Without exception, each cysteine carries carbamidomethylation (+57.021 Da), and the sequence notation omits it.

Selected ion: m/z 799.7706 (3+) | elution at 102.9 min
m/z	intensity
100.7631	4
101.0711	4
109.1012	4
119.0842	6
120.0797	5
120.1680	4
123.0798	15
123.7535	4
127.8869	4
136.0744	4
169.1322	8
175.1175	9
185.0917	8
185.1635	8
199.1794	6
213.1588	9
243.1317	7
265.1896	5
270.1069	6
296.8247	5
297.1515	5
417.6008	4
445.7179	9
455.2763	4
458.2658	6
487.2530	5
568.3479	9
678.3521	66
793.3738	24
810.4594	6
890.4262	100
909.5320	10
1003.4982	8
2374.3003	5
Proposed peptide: LLQNVLEVLSDGLLPDGYSPVR - 90%
Mods: none | Chemical formula: C108H177N27O34 | Calculated mass: 2396.2951 Da | Bond coverage: 9 of 21 | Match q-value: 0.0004 | Protein match: ATP-binding protein (SCO3261, Q9X8D4) | Location: 199-220 | Organism: Streptomyces coelicolor | Order taken from the database: L1-V5, L6-E7, L9-L13, G17-Y18, S19-V21
What each peak is: 890.43 is y(8)+, 678.35 is y(6)+, 793.37 is y(7)+, 909.53 is b(8)+, 445.72 is y(8)++, 568.35 is b(5)+, 175.12 is y(1)+, 213.16 is int. VL, 185.16 is int. VL-CO, 1003.50 is y(9)+, 185.09 is int. SP, 243.13 is int. LE, 270.11 is int. PDG, 458.27 is y(4)+, 810.46 is b(7)+, 199.18 is a(2)+, 101.07 is immonium Q, 136.07 is immonium Y

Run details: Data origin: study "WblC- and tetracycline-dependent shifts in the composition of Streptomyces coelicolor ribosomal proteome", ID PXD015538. Species: Streptomyces coelicolor A3(2). Sample conditions: strain: A3(2); material: 70S ribosome fraction; genotype: wblC deletion mutant; treatment: tetracycline; dose: 0.25 µg/ml; time: 2 h. The protease used was trypsin. Instrument: Q Exactive, HCD.